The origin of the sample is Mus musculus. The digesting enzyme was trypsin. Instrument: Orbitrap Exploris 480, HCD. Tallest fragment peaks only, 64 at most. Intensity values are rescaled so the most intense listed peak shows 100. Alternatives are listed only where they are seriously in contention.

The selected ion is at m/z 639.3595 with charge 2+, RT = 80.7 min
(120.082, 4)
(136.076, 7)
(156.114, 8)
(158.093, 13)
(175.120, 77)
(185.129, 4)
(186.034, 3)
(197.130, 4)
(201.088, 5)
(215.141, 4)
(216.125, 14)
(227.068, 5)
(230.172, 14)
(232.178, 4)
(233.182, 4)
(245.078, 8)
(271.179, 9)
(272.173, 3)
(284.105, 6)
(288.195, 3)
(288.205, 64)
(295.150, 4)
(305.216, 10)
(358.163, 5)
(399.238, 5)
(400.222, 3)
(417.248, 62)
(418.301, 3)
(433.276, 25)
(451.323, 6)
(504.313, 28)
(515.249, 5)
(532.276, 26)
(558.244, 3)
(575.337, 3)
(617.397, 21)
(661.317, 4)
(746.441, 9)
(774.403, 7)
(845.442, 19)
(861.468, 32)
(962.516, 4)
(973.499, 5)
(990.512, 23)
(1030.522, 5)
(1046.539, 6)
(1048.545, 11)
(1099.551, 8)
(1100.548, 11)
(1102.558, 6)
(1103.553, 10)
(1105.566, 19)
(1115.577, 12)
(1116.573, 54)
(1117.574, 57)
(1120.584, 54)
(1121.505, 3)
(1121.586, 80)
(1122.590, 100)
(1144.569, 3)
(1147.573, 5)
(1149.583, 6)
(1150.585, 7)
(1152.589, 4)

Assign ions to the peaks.
158.093 = y1-NH3; 175.120 = y1; 185.129 = internal-AI; 227.068 = internal-ED-H2O; 245.078 = internal-ED; 271.179 = y2-NH3; 288.205 = y2; 305.216 = tag ion; 358.163 = internal-IED; 399.238 = y3-H2O; 400.222 = y3-NH3; 417.248 = y3; 433.276 = b1; 504.313 = b2; 515.249 = y4-NH3; 532.276 = y4; 617.397 = b3; 661.317 = y5; 746.441 = b4; 774.403 = y6; 845.442 = y7; 861.468 = b5; 962.516 = a6; 990.512 = b6

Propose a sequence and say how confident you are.
- (tmtpro)-QAIEDELR: very high

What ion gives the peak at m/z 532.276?
The peak at m/z 532.276 comes from y4, that is, the last 4 residues (DELR), charge 1+.

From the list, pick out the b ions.
b1, b2, b3, b4, b5 and b6.

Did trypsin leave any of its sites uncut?
No, none.